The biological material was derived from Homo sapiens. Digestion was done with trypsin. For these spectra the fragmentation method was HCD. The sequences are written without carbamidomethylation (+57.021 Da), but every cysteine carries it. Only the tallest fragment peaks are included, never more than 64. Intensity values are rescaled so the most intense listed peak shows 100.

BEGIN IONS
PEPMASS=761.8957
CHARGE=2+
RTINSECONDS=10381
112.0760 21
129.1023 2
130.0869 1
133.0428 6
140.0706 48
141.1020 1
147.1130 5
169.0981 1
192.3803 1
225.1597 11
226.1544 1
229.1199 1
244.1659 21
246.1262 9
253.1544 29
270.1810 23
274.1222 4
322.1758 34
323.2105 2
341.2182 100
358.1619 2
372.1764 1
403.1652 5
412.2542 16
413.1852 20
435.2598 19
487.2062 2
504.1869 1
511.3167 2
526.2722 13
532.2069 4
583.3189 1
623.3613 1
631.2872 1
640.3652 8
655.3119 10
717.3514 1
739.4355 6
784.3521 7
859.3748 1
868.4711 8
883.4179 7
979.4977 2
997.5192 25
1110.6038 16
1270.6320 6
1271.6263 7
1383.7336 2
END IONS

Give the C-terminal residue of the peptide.
Lysine (K).

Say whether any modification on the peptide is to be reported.
The answer is yes: acetylation on the N-terminus.

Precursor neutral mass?
First m/z − 1.00728, then × 2: 1521.777 Da.

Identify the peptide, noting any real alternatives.
(+42.01)-PLCIEEVEVAPPK (confidence 99%)

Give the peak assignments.
112.0760 a1; 129.1023 y1-H2O; 130.0869 y1-NH3; 133.0428 C(cam) immonium; 140.0706 b1; 141.1020 int AP-CO; 147.1130 y1; 169.0981 int AP; 225.1597 a2; 226.1544 y2-H2O; 229.1199 int EV; 244.1659 y2; 246.1262 int LC-CO; 253.1544 b2; 274.1222 int LC; 323.2105 y3-H2O; 341.2182 y3; 358.1619 int EEV; 372.1764 int IEE; 403.1652 int CIE; 412.2542 y4; 413.1852 b3; 487.2062 int EEVE; 526.2722 b4; 532.2069 int CIEE; 640.3652 y6; 655.3119 b5; 739.4355 y7; 784.3521 b6; 868.4711 y8; 883.4179 b7; 979.4977 y9-H2O; 997.5192 y9; 1110.6038 y10; 1270.6320 y11; 1271.6263 y11 iso1; 1383.7336 y12

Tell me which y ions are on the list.
y1, y2, y3, y4, y6, y7, y8, y9, y10, y11 and y12.

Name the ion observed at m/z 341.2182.
The peak at m/z 341.2182 is y3: the last 3 residues (PPK), charge 1+.

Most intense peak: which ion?
The signal at m/z 341.2182 corresponds to y3, namely the last 3 residues (PPK), charge 1+.